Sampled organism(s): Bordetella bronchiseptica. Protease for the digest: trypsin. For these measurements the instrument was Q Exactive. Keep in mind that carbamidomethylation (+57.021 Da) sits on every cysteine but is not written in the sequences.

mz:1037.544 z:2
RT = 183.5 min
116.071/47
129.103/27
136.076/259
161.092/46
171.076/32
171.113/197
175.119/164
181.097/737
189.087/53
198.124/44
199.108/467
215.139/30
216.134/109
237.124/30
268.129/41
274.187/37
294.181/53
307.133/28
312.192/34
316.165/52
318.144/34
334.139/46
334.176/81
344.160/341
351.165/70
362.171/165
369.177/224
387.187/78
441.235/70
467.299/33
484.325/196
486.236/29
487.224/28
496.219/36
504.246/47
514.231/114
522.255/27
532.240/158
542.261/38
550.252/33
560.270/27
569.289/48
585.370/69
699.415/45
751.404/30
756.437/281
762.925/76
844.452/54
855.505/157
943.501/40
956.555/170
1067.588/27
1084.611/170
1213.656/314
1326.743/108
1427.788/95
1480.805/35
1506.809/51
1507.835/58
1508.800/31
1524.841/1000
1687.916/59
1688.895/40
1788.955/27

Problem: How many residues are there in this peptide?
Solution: 19 residues long.

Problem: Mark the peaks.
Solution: 136.076 immonium Y, 161.092 a2, 171.076 b2-H2O, 171.113 int. TP-CO, 175.119 y1, 181.097 int. TP-H2O, 189.087 b2, 199.108 int. TP, 215.139 int. TI, 268.129 b3-H2O, 274.187 y2, 294.181 int. PTI-H2O, 312.192 int. PTI, 344.160 int. PTY-H2O, 362.171 int. PTY, 369.177 b4-H2O, 387.187 b4, 441.235 int. PTIE, 467.299 y4-NH3, 484.325 y4, 522.255 a5, 532.240 b5-H2O, 550.252 b5, 560.270 int. PTYPT, 569.289 int. PTIEQ, 585.370 y5, 699.415 y6, 756.437 y7, 762.925 y14²⁺, 844.452 y15²⁺, 855.505 y8, 943.501 y17²⁺, 956.555 y9, 1067.588 y10-NH3, 1084.611 y10, 1213.656 y11, 1326.743 y12, 1427.788 y13, 1524.841 y14, 1687.916 y15, 1788.955 y16

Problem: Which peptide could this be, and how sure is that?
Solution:
  STPTYPTIEQTVGNTPLVR [confident]

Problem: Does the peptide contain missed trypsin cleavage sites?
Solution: None present.